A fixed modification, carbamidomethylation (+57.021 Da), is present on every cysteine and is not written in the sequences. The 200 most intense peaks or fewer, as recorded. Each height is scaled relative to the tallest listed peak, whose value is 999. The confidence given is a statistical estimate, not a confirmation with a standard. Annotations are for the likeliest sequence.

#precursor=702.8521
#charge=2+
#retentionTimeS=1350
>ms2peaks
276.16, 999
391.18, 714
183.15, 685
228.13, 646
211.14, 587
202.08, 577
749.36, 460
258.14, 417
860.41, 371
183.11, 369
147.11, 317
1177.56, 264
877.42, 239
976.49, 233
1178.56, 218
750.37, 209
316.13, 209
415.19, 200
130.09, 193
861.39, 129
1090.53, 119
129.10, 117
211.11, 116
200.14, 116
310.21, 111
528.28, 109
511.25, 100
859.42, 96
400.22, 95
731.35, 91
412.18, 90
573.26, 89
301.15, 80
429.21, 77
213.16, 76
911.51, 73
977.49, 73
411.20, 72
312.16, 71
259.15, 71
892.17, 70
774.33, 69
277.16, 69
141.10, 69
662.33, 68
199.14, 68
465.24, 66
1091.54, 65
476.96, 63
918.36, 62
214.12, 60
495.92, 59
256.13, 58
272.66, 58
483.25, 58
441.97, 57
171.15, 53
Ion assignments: {"276.16": "y2", "391.18": "y3", "228.13": "b2", "202.08": "int(NS)", "749.36": "y7", "258.14": "y2-H2O", "860.41": "y8-NH3", "147.11": "y1", "1177.56": "y11", "877.42": "y8", "976.49": "y9", "1178.56": "y11 M+1", "750.37": "y7 M+1", "316.13": "int(NSN)", "415.19": "int(NSNV)", "130.09": "y1-NH3", "1090.53": "y10", "129.10": "y1-H2O", "211.11": "b2-NH3", "200.14": "a2", "528.28": "b5", "511.25": "b5-NH3", "859.42": "y8-H2O", "731.35": "y7-H2O", "412.18": "b4-NH3", "429.21": "b4", "977.49": "y9 M+1", "411.20": "b4-H2O", "259.15": "y2-H2O M+1", "277.16": "y2 M+1", "662.33": "y6", "1091.54": "y10 M+1", "214.12": "int(NV)"}
Peptide matches:
1. INSNVQSGTIN(deam)EK [0.99]
Modified residues: deamidation on N11
Calculated mass: 1403.6892 Da
Precursor error: +0.3 ppm
Explained intensity: 71%
Source protein: Cytotoxin associated protein A (cagA, Q60FQ9)
Organism: Helicobacter pylori
Neutral mass: 1403.690 Da

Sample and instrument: Sample conditions: organism: Helicobacter pylori. Enzyme: trypsin.